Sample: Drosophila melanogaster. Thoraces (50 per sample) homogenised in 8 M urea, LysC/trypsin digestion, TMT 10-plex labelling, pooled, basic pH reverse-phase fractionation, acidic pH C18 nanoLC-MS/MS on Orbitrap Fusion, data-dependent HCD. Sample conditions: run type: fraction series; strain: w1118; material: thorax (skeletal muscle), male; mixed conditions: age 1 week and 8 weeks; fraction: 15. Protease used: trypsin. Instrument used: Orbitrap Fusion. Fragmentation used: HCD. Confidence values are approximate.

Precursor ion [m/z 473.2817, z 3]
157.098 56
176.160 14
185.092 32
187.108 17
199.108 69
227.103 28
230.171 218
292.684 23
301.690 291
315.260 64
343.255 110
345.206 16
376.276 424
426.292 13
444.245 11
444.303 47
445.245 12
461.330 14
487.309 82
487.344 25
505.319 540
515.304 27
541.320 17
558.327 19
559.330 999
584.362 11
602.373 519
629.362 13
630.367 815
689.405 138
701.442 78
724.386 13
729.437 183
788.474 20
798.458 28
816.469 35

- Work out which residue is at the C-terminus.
  That is lysine (K).

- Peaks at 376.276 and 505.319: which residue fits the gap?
  The distance between the peaks is 129.043, which fits the residue mass of glutamate (E), 129.043.

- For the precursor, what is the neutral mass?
  The m/z less the proton mass (1.00728), all multiplied by 3, is 1416.823 Da.

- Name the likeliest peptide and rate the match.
  [+229.1629]-ITDAVSPEK[+229.1629]
Conf.: 99%

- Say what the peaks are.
  SP-CO internal 157.098, SP internal 185.092, VS internal 187.108, PE-CO internal 199.108, PE internal 227.103, whole tag 230.171, y(3)-H2O++ 292.684, y(3)++ 301.690, a(1) 315.260, b(1) 343.255, y(4)++ 345.206, y(1) 376.276, b(2)-H2O 426.292, b(2) 444.303, y(2)-H2O 487.309, y(2) 505.319, b(3)-H2O 541.320, b(3) 559.330, y(3)-H2O 584.362, y(3) 602.373, b(4) 630.367, y(4) 689.405, a(5) 701.442, b(5) 729.437, y(5) 788.474, b(6)-H2O 798.458, b(6) 816.469

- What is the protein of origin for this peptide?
  C-1-tetrahydrofolate synthase, cytoplasmic (pug, O96553), residues 148 to 156; the same sequence is also encoded elsewhere (other genes: 2).

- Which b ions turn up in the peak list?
  b1, b2, b3, b4, b5 and b6.

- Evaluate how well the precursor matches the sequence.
  Theoretical m/z = 473.2816, thus error = +0.2 ppm.